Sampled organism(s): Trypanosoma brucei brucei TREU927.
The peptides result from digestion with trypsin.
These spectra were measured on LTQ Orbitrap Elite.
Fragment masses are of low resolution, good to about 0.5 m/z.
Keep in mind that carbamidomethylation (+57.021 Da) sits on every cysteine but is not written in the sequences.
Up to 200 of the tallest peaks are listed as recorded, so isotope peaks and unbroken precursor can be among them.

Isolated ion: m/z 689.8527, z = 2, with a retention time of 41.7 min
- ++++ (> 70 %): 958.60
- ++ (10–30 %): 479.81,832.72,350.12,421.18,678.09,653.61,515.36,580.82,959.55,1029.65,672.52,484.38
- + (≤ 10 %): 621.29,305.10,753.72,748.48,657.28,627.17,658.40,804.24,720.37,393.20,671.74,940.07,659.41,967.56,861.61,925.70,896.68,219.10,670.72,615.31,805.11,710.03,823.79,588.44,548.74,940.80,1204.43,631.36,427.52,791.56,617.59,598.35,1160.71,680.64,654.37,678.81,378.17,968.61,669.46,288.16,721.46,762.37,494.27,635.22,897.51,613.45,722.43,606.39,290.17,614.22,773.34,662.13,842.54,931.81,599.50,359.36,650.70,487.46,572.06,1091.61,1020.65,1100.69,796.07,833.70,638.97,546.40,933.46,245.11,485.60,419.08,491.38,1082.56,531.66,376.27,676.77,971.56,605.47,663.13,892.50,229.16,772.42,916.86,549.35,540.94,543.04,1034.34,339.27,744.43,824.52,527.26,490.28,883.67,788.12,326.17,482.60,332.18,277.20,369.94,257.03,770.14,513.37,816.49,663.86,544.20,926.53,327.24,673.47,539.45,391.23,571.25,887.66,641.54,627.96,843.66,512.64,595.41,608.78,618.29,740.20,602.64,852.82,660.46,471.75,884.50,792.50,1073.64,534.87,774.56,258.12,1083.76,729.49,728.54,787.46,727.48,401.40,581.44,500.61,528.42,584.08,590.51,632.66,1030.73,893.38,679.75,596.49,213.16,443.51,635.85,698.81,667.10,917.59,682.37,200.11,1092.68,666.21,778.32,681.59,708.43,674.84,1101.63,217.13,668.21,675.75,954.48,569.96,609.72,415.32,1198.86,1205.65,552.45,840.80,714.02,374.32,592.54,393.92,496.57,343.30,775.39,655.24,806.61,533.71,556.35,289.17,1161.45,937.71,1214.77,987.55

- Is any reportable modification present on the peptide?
  No reportable modification.

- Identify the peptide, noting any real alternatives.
  AFMAPLCTQALR - 99%

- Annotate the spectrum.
  219.10 -> b2, 288.16 -> y2, 350.12 -> b3, 393.20 -> a4, 421.18 -> b4, 479.81 -> y8^2+, 515.36 -> y9^2+, 580.82 -> y10^2+, 588.44 -> y5, 613.45 -> b6-H2O, 631.36 -> b6, 748.48 -> y6, 791.56 -> b7, 792.50 -> b7 isotope, 861.61 -> y7, 958.60 -> y8, 959.55 -> y8 isotope, 1029.65 -> y9, 1030.73 -> y9 isotope, 1160.71 -> y10

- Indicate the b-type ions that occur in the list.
  b2, b3, b4, b6 and b7.

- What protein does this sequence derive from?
  3,2-trans-enoyl-CoA isomerase, mitochondrial, putative (Tb03.5L5.870, Q580R2), residues 272 to 283.